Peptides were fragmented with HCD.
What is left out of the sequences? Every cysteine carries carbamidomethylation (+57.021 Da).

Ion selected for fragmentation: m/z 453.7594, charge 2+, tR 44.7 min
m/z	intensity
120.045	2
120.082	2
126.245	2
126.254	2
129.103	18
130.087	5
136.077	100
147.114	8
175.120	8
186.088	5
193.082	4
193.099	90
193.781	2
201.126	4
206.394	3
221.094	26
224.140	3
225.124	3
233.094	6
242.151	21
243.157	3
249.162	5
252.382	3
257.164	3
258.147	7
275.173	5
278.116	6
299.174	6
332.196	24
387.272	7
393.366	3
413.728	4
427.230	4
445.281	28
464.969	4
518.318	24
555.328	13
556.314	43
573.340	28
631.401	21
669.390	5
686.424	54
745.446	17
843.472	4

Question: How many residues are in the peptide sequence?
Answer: Residues: 8.

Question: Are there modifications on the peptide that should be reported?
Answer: No reportable modification.

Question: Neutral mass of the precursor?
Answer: Mass (neutral) 905.504 Da, computed as (m/z − 1.00728) × 2.

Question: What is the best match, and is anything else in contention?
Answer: GYIQLGQK (99%)

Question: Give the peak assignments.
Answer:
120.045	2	?
120.082	2	?
126.245	2	?
126.254	2	?
129.103	18	y1-H2O
130.087	5	y1-NH3
136.077	100	Imm-Y
147.114	8	y1
175.120	8	?
186.088	5	GQ internal
193.082	4	?
193.099	90	a2
193.781	2	?
201.126	4	?
206.394	3	?
221.094	26	b2
224.140	3	?
225.124	3	?
233.094	6	?
242.151	21	IQ internal
243.157	3	?
249.162	5	?
252.382	3	?
257.164	3	y2-H2O
258.147	7	y2-NH3
275.173	5	y2
278.116	6	?
299.174	6	QLG internal
332.196	24	y3
387.272	7	?
393.366	3	?
413.728	4	?
427.230	4	QLGQ internal
445.281	28	y4
464.969	4	?
518.318	24	?
555.328	13	?
556.314	43	y5-NH3
573.340	28	y5
631.401	21	?
669.390	5	?
686.424	54	y6
745.446	17	?
843.472	4	?

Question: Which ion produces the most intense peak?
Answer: Assignment for m/z 136.077: Imm-Y, i.e. the immonium ion of tyrosine.

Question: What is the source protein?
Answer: Aldehyde dehydrogenase X, mitochondrial (ALDH1B1, P30837), residues 372 to 379.